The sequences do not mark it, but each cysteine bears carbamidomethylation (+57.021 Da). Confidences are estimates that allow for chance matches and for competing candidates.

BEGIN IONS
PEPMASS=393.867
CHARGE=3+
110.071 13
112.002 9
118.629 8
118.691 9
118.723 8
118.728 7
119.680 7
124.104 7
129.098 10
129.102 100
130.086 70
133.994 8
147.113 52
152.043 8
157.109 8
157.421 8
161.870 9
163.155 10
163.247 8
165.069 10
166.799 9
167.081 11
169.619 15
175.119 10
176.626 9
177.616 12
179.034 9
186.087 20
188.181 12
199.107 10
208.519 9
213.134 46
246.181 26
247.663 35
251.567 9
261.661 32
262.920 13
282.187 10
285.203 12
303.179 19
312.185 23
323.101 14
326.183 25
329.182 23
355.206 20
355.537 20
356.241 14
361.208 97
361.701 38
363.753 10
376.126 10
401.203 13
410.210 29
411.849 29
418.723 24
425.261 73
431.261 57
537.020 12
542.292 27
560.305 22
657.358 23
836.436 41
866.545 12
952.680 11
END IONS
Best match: RKAS(ph)PEANVK - high
Calculated mass: 1178.5809 Da
Share of listed intensity explained: 61%
Bonds covered: 7 of 9
Assignments: 147.11 -> y1; 246.18 -> y2; 431.26 -> y4; 560.31 -> y5; 657.36 -> y6; 329.18 -> y6++; 285.20 -> b2; 356.24 -> b3; 129.10 -> y1-H2O; 130.09 -> y1-NH3; 542.29 -> y5-H2O; 169.62 -> b3-H2O++; 425.26 -> b4-H3PO4; 213.13 -> b4-H3PO4++; 261.66 -> b5-H3PO4++; 326.18 -> b6-H3PO4++; 361.70 -> b7-H3PO4++; 836.44 -> b8-H3PO4; 418.72 -> b8-H3PO4++; 361.21 -> prec-H3PO4+++; 186.09 -> int(AN)

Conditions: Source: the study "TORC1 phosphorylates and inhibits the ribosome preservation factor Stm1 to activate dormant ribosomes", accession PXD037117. Organisms in this study: Saccharomyces cerevisiae and Homo sapiens. Sample details: extract: phosphopeptides (Fe(III)-IMAC enrichment). Mass spectrometer used: Orbitrap Fusion Lumos.